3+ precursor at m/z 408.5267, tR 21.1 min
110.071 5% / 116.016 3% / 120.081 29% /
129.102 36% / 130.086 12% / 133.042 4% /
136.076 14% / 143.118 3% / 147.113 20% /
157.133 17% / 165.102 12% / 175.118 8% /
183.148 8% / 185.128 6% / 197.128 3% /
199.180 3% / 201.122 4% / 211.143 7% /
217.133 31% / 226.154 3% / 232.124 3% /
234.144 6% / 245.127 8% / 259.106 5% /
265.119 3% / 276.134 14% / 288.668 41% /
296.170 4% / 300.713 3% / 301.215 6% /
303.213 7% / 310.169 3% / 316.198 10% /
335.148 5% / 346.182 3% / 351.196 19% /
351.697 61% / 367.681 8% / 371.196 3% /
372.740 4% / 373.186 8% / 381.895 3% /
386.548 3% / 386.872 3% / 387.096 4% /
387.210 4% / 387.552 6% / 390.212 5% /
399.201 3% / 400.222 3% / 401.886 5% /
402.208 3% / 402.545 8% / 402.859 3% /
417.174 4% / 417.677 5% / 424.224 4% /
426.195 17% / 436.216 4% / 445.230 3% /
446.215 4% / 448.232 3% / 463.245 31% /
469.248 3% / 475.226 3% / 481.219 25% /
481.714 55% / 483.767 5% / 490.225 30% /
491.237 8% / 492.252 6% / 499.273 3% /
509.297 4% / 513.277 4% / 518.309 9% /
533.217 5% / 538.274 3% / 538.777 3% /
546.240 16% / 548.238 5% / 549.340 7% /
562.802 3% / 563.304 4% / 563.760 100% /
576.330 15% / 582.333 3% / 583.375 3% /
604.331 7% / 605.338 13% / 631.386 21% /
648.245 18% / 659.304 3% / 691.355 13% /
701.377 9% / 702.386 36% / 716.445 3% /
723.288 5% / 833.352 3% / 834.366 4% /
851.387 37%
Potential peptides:
1. PFQC[Carbamidomethyl]DLC[Carbamidomethyl]RK: very strong
Elemental formula: C51H82N16O15S2
Calculated mass: 1222.5587 Da
Error: -0.3 ppm
Explained intensity: 53%
Cleavages seen: 8 of 8
Observed mass: 1222.558 Da
Residues the ladder does not order: none
Peak identities: immonium F = 120.081; y1-H2O = 129.102; y1-NH3 = 130.086; immonium C(cam) = 133.042; y1 = 147.113; a2 = 217.133; y3 2+ = 232.124; b2 = 245.127; internal-FQ = 276.134; y4 2+ = 288.668; y2 = 303.213; y5 2+ = 346.182; b3 = 373.186; y6 2+ = 426.195; y3-NH3 = 446.215; y3 = 463.245; y7-H2O 2+ = 481.219; y7-NH3 2+ = 481.714; y7 2+ = 490.225; b4 = 533.217; y8 2+ = 563.760; y4 = 576.330; b5 = 648.245; y5 = 691.355; y6-NH3 = 834.366; y6 = 851.387

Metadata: Sample details: run type: standard. Fragmentation | HCD. Material: synthetic peptides.